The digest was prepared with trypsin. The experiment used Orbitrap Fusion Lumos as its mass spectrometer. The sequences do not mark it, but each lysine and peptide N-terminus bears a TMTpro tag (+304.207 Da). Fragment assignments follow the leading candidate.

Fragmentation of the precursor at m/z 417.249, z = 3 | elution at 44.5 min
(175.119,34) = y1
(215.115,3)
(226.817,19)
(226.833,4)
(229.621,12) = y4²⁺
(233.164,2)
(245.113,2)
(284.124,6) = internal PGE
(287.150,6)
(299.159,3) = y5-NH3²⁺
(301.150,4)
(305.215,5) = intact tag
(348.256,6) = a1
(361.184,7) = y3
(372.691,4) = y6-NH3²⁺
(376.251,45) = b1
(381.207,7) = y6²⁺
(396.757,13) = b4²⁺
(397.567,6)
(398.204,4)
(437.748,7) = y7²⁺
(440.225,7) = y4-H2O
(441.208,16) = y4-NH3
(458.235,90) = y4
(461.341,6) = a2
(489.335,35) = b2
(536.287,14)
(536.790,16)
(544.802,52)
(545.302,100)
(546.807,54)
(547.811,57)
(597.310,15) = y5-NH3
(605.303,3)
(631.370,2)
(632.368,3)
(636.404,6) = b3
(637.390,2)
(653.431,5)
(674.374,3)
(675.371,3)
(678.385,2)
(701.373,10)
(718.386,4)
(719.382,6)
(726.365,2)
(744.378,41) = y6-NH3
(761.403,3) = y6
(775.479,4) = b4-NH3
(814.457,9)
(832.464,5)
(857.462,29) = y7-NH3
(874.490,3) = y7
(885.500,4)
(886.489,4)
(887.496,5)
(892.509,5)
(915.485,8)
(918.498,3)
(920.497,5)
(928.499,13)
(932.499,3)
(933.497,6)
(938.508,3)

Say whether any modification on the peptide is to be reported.
No modification to report.

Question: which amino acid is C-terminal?
Arginine, R.

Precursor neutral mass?
Neutral mass = 3 × (m/z − 1.00728) = 1248.725 Da.

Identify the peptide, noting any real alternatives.
AIFRPGER [99%]

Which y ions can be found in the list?
y1, y3, y4, y6 and y7.

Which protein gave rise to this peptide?
Adventurous gliding motility protein S (aglS, Q6MPL2), residues 2 to 9.

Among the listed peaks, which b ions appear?
b1, b2, b3 and b4.